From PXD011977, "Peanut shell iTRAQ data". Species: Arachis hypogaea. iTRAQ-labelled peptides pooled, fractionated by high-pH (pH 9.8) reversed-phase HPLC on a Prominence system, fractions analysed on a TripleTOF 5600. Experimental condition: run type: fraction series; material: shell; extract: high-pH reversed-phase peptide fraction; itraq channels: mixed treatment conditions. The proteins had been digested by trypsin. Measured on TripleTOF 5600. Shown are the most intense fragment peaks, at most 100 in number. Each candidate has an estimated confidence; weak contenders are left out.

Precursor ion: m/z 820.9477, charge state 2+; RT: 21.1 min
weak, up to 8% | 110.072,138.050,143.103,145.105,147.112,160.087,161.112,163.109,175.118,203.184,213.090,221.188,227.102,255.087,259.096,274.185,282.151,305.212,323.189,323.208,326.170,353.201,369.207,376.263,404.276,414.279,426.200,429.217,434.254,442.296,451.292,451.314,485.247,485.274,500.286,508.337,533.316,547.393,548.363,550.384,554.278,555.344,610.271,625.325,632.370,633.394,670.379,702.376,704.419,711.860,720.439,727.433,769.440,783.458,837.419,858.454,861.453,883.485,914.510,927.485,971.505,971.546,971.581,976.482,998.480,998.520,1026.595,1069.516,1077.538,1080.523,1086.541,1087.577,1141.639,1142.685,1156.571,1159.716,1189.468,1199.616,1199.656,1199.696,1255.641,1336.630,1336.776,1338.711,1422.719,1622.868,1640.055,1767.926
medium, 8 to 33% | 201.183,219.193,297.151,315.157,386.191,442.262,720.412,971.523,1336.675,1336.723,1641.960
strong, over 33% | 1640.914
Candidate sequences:
1. (+304.21)-HLDLMLNPEVR (highly likely, 90%)
PTMs: an iTRAQ 8-plex tag on the N-terminus; Chemical formula: C65[13C]7H121N20[15N]O20S; Precursor mass error: -13.0 ppm; Explained intensity: 31%; Bond coverage: 8 of 10; Measured neutral mass: 1639.881 Da; Residues the ladder does not order: L6-N7, P8-E9
Peaks accounted for:
H immonium	110.072
y1	175.118
y2	274.185
whole tag	305.212
a1	414.279
y4	500.286
b3	670.379
b4	783.458
y7	858.454
b5	914.510
y8	971.523
y9-17	1069.516
y9	1086.541
b7	1141.639
y10	1199.656
precursor	1640.914